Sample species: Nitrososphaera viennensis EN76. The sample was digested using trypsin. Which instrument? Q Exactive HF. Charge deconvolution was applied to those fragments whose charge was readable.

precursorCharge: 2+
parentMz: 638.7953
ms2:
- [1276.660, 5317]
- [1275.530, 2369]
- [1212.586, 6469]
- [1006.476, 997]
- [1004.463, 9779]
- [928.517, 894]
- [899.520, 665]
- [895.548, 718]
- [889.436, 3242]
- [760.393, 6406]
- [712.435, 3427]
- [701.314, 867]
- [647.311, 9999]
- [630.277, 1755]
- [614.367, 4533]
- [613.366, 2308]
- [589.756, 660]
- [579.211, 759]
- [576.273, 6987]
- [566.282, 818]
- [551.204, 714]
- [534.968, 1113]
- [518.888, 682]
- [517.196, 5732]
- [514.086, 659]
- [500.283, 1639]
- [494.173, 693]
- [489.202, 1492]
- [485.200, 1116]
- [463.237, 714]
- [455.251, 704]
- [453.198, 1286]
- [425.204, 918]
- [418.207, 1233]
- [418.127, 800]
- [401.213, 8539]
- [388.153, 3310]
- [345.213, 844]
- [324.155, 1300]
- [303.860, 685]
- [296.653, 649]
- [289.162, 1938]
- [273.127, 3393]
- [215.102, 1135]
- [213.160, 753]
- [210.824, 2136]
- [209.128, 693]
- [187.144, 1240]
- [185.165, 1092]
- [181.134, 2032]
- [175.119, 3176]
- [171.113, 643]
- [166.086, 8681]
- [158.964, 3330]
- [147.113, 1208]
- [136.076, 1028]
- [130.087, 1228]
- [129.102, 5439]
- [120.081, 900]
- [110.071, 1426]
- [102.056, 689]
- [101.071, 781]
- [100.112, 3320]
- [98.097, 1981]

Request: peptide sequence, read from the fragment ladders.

The precursor sits at m/z 638.7953 with charge 2+, so the neutral mass is 1275.576 Da.

We read the y series from the C-terminus, starting from water plus a proton (19.018):
y1 175.119: +156.101 = R
y2 289.162: +114.043 = N
y3 418.207: +129.045 = E
y5 576.273: +158.066 = a gap that fits A + S, or G + T (order open)
y6 647.311: +71.038 = A
y7 760.393: +113.082 = L/I
y8 889.436: +129.043 = E
y9 1004.463: +115.027 = D
Step from the final y ion to the whole peptide (MH+): 272.12 = a gap (residues unknown)

b series, reading in from the N-terminus, initial value a proton (1.007):
b? 273.127: +272.120 = a gap (residues unknown)
b? 388.153: +115.026 = D
b? 517.196: +129.043 = E
b? 630.277: +113.081 = L/I
b? 701.314: +71.037 = A

What the steps support is <gap 272.120>DELA<gap 158.066>ENR; they leave the rest open. L is written for L/I.

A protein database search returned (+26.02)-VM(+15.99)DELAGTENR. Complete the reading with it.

272.120 Da is (+26.02)-VM(+15.99), whose residues add up to 272.119.
158.066 Da is GT, whose residues add up to 158.069.
Calculated mass 1275.577 Da; observed 1275.576 Da.

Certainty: 90%
Peak labels:
mz,ion
98.097,a1
102.056,imm. E
175.119,y1
209.128,b2-CH4SO
273.127,b2
289.162,y2
324.155,y6++
388.153,b3
418.207,y3
453.198,b4-CH4SO
489.202,a4
517.196,b4
566.282,b5-CH4SO
576.273,y5
630.277,b5
647.311,y6
701.314,b6
760.393,y7
889.436,y8
1004.463,y9